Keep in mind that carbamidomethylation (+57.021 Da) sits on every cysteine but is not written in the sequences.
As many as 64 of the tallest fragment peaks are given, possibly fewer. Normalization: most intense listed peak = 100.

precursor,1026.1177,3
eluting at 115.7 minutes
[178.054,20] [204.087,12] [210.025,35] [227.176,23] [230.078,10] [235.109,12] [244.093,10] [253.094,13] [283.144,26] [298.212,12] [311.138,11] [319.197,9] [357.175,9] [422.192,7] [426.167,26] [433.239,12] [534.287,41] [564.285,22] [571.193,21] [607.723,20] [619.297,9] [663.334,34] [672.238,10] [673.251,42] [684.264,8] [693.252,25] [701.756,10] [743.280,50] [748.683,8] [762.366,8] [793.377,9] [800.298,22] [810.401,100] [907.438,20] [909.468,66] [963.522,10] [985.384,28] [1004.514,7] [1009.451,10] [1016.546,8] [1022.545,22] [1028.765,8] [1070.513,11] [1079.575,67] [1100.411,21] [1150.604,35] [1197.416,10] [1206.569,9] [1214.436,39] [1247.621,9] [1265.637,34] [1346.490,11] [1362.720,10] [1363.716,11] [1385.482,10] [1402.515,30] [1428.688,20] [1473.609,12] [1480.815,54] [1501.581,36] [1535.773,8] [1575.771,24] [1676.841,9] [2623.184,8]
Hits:
* HDTGCTAGGGADNMGVFYDAGLVFETNTAK: 99%
Mods: only the fixed ones
Chemical formula: C130H194N36O47S2
Matched intensity: 72%
Bond coverage: 22 of 29
Ions assigned:
[178.054,20] [?] [204.087,12] [?] [210.025,35] [?] [227.176,23] [?] [230.078,10] [int. DN] [235.109,12] [?] [244.093,10] [int. GAD] [253.094,13] [b2] [283.144,26] [int. FY-CO] [298.212,12] [?] [311.138,11] [int. FY] [319.197,9] [y3] [357.175,9] [int. DAGL] [422.192,7] [?] [426.167,26] [int. FYD] [433.239,12] [y4] [534.287,41] [y5] [564.285,22] [?] [571.193,21] [b5] [607.723,20] [b13++] [619.297,9] [?] [663.334,34] [y6] [672.238,10] [b6] [673.251,42] [b14++] [684.264,8] [?] [693.252,25] [b15-NH3++] [701.756,10] [b15++] [743.280,50] [b7] [748.683,8] [?] [762.366,8] [?] [793.377,9] [y7-NH3] [800.298,22] [b8] [810.401,100] [y7] [907.438,20] [?] [909.468,66] [y8] [963.522,10] [?] [985.384,28] [b11] [1004.514,7] [?] [1009.451,10] [?] [1016.546,8] [?] [1022.545,22] [y9] [1028.765,8] [?] [1070.513,11] [?] [1079.575,67] [y10] [1100.411,21] [b12] [1150.604,35] [y11] [1197.416,10] [b13-NH3] [1206.569,9] [?] [1214.436,39] [b13] [1247.621,9] [y12-H2O] [1265.637,34] [y12] [1346.490,11] [?] [1362.720,10] [?] [1363.716,11] [?] [1385.482,10] [b15-NH3] [1402.515,30] [b15] [1428.688,20] [y13] [1473.609,12] [?] [1480.815,54] [?] [1501.581,36] [b16] [1535.773,8] [?] [1575.771,24] [y14] [1676.841,9] [?] [2623.184,8] [?]

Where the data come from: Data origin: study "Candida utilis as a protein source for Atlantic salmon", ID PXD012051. The sample derives from Salmo salar. Protease for the digest: trypsin. The data come from Q Exactive.